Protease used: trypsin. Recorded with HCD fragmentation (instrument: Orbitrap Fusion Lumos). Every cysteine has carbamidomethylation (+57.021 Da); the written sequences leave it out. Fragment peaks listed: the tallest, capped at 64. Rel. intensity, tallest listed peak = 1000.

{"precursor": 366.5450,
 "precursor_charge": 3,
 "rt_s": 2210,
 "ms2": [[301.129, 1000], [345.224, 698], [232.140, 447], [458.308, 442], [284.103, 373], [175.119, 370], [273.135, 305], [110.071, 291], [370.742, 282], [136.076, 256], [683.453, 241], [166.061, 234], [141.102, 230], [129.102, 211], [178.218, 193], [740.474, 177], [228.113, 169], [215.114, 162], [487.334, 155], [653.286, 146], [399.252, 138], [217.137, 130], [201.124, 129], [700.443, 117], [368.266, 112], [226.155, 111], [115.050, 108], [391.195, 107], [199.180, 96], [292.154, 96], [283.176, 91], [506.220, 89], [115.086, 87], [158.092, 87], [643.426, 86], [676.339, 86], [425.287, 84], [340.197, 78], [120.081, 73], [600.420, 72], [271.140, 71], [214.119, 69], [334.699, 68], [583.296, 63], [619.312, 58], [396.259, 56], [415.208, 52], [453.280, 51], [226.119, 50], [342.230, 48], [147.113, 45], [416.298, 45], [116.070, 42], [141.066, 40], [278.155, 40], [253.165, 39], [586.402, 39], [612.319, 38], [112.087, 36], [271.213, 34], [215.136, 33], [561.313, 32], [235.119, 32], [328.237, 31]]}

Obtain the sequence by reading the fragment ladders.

The neutral mass is 1096.613 Da for the 3+ precursor at m/z 366.5450.

y ladder from the C-terminus, baseline water + proton = 19.018:
y1 175.119: +156.101 = R
y2 232.140: +57.021 = G
y3 345.224: +113.084 = L/I
y4 458.308: +113.084 = L/I
y? 700.443: +242.135 = a gap (could be E + L/I, or K + N, in either order)
MH+ - last y ion: 397.18 = an unread stretch

Reading, N- to C-terminus: [397.18 Da][242.135 Da]LLGR (unresolved stretches are given as masses). Each L may be isoleucine.

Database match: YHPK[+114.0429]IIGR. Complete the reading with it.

397.18 = YHP (calculated 397.175)
242.135 = K[+114.0429] (calculated 242.138)
Peptide mass: 1096.614 Da (calculated).

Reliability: almost certain, 99%
Peak identities:
- 110.07: imm H
- 112.09: imm R-NH3
- 136.08: imm Y
- 158.09: y1-NH3
- 175.12: y1
- 215.11: y2-NH3
- 232.14: y2
- 235.12: int HP
- 273.14: a2
- 301.13: b2
- 340.20: int PK[+114.0429]
- 345.22: y3
- 399.25: y6^2+
- 453.28: int PK[+114.0429]I
- 458.31: y4
- 700.44: y5